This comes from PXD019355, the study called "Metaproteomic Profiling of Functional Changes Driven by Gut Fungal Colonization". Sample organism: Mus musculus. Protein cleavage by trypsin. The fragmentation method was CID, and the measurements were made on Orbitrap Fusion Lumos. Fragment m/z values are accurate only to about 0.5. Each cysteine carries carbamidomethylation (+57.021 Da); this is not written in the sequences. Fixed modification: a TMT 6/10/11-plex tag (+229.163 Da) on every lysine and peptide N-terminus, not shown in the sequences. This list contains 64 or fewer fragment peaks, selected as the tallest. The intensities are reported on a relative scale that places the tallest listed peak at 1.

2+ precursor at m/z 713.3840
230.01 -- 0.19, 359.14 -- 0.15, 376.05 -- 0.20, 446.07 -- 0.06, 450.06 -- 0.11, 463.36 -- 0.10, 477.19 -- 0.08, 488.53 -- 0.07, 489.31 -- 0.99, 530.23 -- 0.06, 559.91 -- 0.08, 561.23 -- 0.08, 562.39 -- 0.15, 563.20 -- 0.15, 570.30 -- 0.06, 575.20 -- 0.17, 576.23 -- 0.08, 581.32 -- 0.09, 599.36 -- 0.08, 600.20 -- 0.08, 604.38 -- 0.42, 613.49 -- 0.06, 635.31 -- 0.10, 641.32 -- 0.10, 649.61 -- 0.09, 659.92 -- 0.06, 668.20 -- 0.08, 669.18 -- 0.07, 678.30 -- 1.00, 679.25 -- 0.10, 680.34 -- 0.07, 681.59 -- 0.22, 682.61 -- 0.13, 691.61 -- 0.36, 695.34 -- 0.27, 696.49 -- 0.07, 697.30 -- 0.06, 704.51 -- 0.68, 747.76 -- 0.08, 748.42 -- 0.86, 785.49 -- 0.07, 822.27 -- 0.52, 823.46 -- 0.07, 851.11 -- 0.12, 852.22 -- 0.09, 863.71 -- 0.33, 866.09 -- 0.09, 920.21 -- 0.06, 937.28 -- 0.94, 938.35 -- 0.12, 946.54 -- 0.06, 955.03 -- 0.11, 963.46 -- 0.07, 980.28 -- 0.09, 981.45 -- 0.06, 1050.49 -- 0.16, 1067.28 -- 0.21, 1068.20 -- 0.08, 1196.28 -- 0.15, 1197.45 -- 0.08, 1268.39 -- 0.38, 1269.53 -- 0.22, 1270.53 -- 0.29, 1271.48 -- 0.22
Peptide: ESNFDDIK [high]
Mods: only the fixed ones; Calculated monoisotopic mass: 1424.7553 Da; Precursor mass error: -1.3 ppm; Intensity explained: 39%; Backbone bonds with an ion: 5 of 7; Precursor neutral mass: 1424.753 Da; Order not fixed by the main ion series: N3-D5
Matched peaks: y1 = 376.05, y2 = 489.31, y3 = 604.38, y6 = 980.28, y7 = 1067.28, b1 = 359.14, b2 = 446.07, b5 = 822.27, b6 = 937.28, b7 = 1050.49, y6-NH3 = 963.46, b6-NH3 = 920.21, prec-H2O^2+ = 704.51, b5 isotope = 823.46, b6 isotope = 938.35, y6 isotope = 981.45, y7 isotope = 1068.20